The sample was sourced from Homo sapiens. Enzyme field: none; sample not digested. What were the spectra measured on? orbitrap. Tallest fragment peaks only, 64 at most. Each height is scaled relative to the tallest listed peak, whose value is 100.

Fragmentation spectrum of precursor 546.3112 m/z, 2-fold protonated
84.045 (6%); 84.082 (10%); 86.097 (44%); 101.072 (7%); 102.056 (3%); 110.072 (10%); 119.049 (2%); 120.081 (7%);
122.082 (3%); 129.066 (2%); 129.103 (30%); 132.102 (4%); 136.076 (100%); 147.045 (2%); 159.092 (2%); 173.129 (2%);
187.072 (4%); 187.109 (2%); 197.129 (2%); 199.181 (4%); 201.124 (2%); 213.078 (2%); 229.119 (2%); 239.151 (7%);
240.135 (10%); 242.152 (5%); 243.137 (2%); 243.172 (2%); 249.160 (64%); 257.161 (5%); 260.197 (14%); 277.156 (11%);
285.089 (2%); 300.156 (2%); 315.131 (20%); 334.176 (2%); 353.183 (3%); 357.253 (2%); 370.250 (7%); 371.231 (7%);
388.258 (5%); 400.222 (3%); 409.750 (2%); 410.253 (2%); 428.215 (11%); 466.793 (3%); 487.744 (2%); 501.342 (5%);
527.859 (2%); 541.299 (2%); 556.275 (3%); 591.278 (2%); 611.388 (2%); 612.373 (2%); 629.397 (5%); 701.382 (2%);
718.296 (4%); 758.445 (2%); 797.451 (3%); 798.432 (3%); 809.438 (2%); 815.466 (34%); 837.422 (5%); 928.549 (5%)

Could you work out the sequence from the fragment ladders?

A precursor at m/z 546.3112 with charge 2+ means a neutral mass of 1090.608 Da.

The y series goes from the C-terminus, and its starting value is water plus a proton (19.018):
y1 132.102: +113.084 = L/I
y2 260.197: +128.095 = K
y3 388.258: +128.061 = Q
y4 501.342: +113.084 = L/I
y5 629.397: +128.055 = Q
y6 758.445: +129.048 = E
y7 815.466: +57.021 = G
y8 928.549: +113.083 = L/I
Mass difference, last y ion to MH+: 163.07 = Y

b ions in order from the N-terminus, measured from a proton (1.007):
b2 277.156: +276.149 = perhaps L/I + Y (order unknown)
b3 334.176: +57.020 = G
b5 591.278: +257.102 = perhaps A + W, or E + Q (order unknown)

We match the spectrum to YLGEQIQKL, calculated mass 1090.602 Da. Note that the steps do not separate L from I.

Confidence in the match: near certain
Explained peaks:
y1 132.102
y2 260.197
y3 388.258
y4 501.342
y5 629.397
y6 758.445
y7 815.466
y8 928.549
b2 277.156
b3 334.176
b5 591.278
y2-NH3 243.172
y3-NH3 371.231
y5-NH3 612.373
y7-H2O 797.451
y7-NH3 798.432
a2 249.160
internal GE 187.072
internal QI 242.152
internal QK 257.161
internal LGE 300.156
internal GEQ 315.131
internal LGEQ 428.215
E-H2O immonium 84.045
K-NH3 immonium 84.082
L/I immonium 86.097
Q immonium 101.072
E immonium 102.056
Y immonium 136.076